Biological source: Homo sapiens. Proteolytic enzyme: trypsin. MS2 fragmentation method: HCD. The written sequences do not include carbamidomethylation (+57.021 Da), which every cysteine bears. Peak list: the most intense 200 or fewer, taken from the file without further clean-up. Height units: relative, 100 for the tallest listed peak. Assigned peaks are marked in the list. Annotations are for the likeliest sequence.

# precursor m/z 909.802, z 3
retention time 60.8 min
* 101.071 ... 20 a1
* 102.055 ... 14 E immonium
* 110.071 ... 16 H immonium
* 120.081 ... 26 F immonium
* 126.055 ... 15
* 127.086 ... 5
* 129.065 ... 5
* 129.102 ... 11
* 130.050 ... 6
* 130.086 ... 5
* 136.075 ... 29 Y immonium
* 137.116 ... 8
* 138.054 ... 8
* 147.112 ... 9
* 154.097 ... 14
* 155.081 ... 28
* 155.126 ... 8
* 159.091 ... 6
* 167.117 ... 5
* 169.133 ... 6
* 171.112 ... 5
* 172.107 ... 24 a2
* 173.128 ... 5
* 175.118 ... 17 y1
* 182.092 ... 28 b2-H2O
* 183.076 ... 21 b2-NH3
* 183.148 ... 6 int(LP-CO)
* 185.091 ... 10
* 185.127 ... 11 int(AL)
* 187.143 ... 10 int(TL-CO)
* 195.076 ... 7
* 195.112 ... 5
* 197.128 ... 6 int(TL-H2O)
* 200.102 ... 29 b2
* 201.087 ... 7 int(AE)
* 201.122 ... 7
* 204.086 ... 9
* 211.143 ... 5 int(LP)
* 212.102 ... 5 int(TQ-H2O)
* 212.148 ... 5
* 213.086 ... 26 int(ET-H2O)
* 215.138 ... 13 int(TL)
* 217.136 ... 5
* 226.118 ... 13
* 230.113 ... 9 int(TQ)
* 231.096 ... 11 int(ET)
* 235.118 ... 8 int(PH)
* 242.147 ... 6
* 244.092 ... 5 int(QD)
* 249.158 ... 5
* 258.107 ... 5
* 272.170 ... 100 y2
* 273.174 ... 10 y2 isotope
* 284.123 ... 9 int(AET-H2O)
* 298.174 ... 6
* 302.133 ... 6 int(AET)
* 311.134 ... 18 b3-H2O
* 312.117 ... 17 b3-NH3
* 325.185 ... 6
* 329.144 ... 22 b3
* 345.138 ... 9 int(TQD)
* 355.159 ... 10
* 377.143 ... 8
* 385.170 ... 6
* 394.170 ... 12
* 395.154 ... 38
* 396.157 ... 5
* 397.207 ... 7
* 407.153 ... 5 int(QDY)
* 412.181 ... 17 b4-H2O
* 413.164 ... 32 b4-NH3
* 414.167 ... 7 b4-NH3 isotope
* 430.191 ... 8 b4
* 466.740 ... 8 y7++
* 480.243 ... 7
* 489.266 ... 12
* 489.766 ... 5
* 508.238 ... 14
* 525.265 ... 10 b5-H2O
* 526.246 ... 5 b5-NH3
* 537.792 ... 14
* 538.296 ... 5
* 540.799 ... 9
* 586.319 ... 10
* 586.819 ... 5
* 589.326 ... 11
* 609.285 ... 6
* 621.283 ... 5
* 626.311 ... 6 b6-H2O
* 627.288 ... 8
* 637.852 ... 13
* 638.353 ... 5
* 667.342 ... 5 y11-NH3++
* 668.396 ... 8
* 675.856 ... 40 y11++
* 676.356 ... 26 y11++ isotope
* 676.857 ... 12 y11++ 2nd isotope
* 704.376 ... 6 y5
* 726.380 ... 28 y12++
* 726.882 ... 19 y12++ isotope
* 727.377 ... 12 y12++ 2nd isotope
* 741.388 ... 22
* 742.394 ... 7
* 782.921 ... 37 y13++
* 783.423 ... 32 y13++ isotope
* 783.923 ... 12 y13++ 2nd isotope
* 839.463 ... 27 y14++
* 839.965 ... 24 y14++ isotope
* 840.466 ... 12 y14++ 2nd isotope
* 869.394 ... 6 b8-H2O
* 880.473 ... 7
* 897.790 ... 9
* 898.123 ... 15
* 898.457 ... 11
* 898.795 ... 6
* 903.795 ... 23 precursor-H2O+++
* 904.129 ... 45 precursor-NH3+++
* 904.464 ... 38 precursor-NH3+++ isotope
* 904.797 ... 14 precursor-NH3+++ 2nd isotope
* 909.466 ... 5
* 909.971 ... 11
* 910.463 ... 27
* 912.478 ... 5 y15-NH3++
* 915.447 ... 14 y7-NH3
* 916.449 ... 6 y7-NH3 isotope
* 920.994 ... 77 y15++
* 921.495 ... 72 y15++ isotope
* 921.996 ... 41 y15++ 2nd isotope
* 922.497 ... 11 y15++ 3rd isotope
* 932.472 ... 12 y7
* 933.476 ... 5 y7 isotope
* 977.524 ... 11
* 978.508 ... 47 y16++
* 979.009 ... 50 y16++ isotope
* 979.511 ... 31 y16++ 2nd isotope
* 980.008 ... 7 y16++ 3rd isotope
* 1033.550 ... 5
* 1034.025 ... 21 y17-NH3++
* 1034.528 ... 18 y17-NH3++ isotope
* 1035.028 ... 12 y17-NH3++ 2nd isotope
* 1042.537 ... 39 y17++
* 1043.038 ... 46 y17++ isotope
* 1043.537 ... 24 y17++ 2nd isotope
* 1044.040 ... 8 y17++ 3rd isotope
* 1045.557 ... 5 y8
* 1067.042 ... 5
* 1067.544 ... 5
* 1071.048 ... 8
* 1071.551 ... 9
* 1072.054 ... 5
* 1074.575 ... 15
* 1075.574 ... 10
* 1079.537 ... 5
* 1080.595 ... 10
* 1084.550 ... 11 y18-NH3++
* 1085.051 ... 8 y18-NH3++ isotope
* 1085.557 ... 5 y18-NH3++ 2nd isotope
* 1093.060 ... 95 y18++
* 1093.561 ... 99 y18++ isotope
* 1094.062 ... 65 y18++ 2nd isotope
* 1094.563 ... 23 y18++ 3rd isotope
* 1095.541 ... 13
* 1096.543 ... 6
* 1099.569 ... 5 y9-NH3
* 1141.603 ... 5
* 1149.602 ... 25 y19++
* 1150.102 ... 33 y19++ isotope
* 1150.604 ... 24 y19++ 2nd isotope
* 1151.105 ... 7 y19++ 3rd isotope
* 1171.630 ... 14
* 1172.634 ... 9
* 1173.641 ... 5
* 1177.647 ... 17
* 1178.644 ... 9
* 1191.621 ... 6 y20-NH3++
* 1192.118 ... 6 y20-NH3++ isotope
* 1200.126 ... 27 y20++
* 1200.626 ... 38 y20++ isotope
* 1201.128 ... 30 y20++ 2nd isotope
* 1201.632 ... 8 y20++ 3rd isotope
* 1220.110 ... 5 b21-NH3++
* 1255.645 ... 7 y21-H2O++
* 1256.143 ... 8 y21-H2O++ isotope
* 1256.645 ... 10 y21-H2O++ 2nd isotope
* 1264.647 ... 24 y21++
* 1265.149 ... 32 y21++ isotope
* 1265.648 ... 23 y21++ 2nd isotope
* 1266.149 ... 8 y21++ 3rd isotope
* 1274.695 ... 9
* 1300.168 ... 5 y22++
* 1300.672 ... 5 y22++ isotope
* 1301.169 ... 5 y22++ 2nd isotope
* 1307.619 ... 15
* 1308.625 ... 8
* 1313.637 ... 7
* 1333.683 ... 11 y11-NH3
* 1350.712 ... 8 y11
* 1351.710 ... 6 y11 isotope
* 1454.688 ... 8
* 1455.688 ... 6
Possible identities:
#1 QAETLTQDYIITPHALPMFREPR [near certain]
Elemental formula: C122H191N33O36S; Backbone bonds with an ion: 17 of 22; Protein's organism: Homo sapiens; Neutral mass: 2726.384 Da